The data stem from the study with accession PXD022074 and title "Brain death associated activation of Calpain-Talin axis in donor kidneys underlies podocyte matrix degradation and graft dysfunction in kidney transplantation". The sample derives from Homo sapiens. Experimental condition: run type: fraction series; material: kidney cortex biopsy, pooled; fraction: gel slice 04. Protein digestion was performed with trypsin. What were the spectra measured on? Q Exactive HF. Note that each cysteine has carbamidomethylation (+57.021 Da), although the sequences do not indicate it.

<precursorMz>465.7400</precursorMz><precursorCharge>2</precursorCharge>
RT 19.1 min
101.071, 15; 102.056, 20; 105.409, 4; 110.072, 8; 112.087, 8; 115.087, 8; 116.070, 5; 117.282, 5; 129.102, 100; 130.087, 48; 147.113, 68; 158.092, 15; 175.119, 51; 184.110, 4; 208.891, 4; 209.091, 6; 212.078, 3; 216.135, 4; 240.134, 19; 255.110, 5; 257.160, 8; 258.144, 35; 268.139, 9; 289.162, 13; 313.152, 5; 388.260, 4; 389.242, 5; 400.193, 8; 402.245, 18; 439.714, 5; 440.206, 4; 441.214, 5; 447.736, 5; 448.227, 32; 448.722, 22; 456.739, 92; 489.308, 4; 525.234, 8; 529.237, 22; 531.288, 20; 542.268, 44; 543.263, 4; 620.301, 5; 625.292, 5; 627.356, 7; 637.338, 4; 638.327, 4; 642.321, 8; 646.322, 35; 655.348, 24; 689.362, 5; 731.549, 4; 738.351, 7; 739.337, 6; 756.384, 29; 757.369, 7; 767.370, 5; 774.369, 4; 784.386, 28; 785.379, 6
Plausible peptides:
1. QRDELNR | 0.99
Molecular formula: C36H63N15O14; Precursor error: -2.6 ppm; Share of listed intensity explained: 37%; Backbone bonds with an ion: 5 of 6; Protein match: Platelet-activating factor acetylhydrolase IB subunit beta (PAFAH1B1, P43034); Location: 7-13; Measured neutral mass: 929.465 Da; Residues the ladder does not order: Q1-R2
Fragment matches:
m/z 101.071: a1+
m/z 102.056: immonium E
m/z 112.087: immonium R-NH3
m/z 158.092: y1-NH3+
m/z 175.119: y1+
m/z 268.139: b2-NH3+
m/z 289.162: y2+
m/z 313.152: b5-NH3++
m/z 400.193: b3+
m/z 402.245: y3+
m/z 456.739: precursor-H2O++
m/z 529.237: b4+
m/z 531.288: y4+
m/z 625.292: b5-NH3+
m/z 642.321: b5+
m/z 646.322: y5+
m/z 738.351: b6-H2O+
m/z 739.337: b6-NH3+